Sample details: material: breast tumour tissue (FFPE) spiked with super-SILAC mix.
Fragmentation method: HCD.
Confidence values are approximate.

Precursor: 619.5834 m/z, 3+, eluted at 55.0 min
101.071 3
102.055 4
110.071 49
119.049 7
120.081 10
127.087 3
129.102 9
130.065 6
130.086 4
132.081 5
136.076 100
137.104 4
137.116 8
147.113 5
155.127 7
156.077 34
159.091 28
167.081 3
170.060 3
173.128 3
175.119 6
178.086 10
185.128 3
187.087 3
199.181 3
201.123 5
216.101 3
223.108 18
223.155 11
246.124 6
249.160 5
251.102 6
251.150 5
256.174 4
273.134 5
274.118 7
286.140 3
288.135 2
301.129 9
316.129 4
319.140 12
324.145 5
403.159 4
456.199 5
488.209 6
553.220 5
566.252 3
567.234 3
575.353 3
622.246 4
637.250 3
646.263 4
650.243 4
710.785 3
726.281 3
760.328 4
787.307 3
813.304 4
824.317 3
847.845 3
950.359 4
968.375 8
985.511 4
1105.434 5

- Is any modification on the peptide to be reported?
  Yes, namely carbamidomethylation on C8.

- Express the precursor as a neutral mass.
  The expression (m/z − 1.00728) × 3 evaluates to 1855.728 Da.

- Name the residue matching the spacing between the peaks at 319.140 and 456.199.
  Gap of 137.059 observed, consistent with residue mass 137.059 for histidine (H).

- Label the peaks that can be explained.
  101.071 imm. Q | 102.055 imm. E | 110.071 imm. H | 136.076 imm. Y | 156.077 y1 | 159.091 imm. W | 223.108 a2 | 246.124 int. SW-CO | 251.102 b2 | 274.118 int. SW | 288.135 int. WE-CO | 301.129 y2-H2O | 316.129 int. WE | 319.140 y2 | 324.145 int. WH | 403.159 int. SWE | 456.199 y3 | 553.220 y8^2+ | 567.234 y4-NH3 | 637.250 b9^2+ | 646.263 y9^2+ | 710.785 y10^2+ | 950.359 y7-H2O | 968.375 y7 | 1105.434 y8

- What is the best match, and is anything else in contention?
  YSWEWHSC(cam)HQHYH (99%)

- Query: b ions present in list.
  b2 and b9.

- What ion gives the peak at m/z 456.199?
  m/z 456.199 = y3; the last 3 residues (HYH), charge 1+.